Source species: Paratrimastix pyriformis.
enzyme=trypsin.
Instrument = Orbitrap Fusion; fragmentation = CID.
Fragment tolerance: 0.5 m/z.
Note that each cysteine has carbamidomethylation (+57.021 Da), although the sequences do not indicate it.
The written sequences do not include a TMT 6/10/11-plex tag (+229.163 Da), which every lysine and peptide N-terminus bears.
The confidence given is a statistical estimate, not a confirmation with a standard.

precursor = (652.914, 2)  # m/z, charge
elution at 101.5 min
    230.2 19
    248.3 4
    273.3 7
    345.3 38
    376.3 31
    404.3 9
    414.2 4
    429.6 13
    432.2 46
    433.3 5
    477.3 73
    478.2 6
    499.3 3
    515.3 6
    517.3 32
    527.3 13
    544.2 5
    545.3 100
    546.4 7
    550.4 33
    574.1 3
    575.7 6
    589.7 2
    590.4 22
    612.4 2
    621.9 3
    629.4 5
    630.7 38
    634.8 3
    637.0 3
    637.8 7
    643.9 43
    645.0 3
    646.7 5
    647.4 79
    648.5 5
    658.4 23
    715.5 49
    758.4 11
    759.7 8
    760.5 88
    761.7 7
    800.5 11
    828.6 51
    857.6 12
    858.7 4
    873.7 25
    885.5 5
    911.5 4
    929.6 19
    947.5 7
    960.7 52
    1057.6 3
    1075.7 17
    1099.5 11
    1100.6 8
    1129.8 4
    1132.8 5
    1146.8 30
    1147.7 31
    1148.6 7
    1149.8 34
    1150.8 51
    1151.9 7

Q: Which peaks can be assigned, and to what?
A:
b(1)	345.3
y(1)	376.3
a(2)	404.3
b(2)-H2O	414.2
b(2)	432.2
b(2) isotope	433.3
y(2)	477.3
y(2) isotope	478.2
a(3)	517.3
b(3)-H2O	527.3
b(3)	545.3
b(3) isotope	546.4
y(3)	590.4
y(4)-H2O	629.4
p-H2O^2+	643.9
y(4)	647.4
y(4) isotope	648.5
b(4)	658.4
b(5)	715.5
y(5)	760.5
a(6)	800.5
b(6)	828.6
y(6)	873.7
b(7)-H2O	911.5
b(7)	929.6
y(7)	960.7

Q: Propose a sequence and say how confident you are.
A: DSILGITK
Estimated confidence: confident, 99%

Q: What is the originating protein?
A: Histone H4 (PAPYR_1215, A0ABQ8UHJ3), residues 25 to 32.